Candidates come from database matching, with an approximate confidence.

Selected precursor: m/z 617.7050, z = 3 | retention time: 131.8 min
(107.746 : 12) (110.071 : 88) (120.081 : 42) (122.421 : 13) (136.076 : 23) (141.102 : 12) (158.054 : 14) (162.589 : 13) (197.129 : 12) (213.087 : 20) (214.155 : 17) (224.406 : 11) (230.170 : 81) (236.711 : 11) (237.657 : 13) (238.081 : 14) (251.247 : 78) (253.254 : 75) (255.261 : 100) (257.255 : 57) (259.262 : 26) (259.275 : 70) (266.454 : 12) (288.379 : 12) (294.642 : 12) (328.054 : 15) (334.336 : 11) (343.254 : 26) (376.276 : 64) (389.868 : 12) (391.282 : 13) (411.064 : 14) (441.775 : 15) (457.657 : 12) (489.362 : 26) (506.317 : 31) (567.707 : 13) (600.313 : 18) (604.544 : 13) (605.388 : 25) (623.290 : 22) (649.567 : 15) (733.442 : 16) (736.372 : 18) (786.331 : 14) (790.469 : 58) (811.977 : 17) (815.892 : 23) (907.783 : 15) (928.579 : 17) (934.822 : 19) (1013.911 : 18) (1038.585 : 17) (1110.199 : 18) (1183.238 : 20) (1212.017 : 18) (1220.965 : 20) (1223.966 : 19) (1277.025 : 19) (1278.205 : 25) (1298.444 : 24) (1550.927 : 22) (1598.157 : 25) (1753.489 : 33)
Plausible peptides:
1. [TMT6plex]-LYVAGGLTETQIK[TMT6plex] 0.99
Theoretical neutral mass: 1850.0919 Da | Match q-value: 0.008 | Species: Mytilus galloprovincialis | Observed mass: 1850.093 Da | Order not shown by the fragments: A4-G5, L7-Q11
Annotated peaks:
- immonium Y, 136.076
- tag ion, 230.170
- b1, 343.254
- y1, 376.276
- y2, 489.362
- b2, 506.317
- b3, 605.388
- b5, 733.442
- b6, 790.469

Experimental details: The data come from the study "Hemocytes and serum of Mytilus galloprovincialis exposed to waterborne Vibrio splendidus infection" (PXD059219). Sampled organism(s): Mytilus galloprovincialis. Mediterranean mussels were challenged with waterborne Vibrio splendidus for 24 hours and hemolymph proteomes were compared with unchallenged controls. Hemocytes and serum were analysed separately, each as a TMT 10-plex of 5 control and 5 infected pools, fractionated into 8 high-pH fractions. Sample details: run type: fraction series; material: hemocytes; tmt mix: 5 control and 5 Vibrio splendidus infected pools; fraction: high pH fraction 6. For digestion, trypsin was used. Spectrometer: LTQ Orbitrap Elite.